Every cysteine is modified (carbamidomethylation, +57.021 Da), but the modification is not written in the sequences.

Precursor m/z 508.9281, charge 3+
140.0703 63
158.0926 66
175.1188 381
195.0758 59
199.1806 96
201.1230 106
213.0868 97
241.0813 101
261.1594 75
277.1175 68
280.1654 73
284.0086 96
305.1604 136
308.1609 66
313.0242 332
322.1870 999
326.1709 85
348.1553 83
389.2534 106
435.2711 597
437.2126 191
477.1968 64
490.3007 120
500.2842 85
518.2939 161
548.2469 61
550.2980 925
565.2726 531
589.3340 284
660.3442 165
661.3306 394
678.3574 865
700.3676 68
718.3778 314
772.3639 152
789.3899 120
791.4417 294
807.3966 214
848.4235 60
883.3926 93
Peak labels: y1 175.12, y2 322.19, y3 435.27, y4 550.30, y5 678.36, y6 807.40, b3 389.25, b4 518.29, b5 589.33, b6 718.38, y1-NH3 158.09, y2-NH3 305.16, y5-H2O 660.34, y5-NH3 661.33, y6-H2O 789.39, b4-H2O 500.28, b6-H2O 700.37, a4 490.30, int(LF) 261.16, int(FE) 277.12, int(FEA) 348.16, int(FEAE) 477.20
Top hit: KLFEAEEQDLFR
Confidence: firm
Not ruled out: none close
PTMs: none | Monoisotopic mass: 1523.7620 Da | Precursor error: +0.3 ppm | Matched intensity: 71% | Bond coverage: 9 of 11 | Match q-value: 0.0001 | Source protein: EH domain-containing protein 3 (EHD3, Q9NZN3) | Position in protein: 269-280 | Protein's organism: Homo sapiens | Precursor neutral mass: 1523.762 Da | Order not shown by the fragments: K1-F3

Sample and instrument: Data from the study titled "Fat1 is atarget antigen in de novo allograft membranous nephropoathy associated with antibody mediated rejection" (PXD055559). The sample under study is from Homo sapiens. Conditions of this sample: material: kidney allograft glomeruli (laser-microdissected, FFPE). Protease for the digest: trypsin. Data were collected on Q Exactive.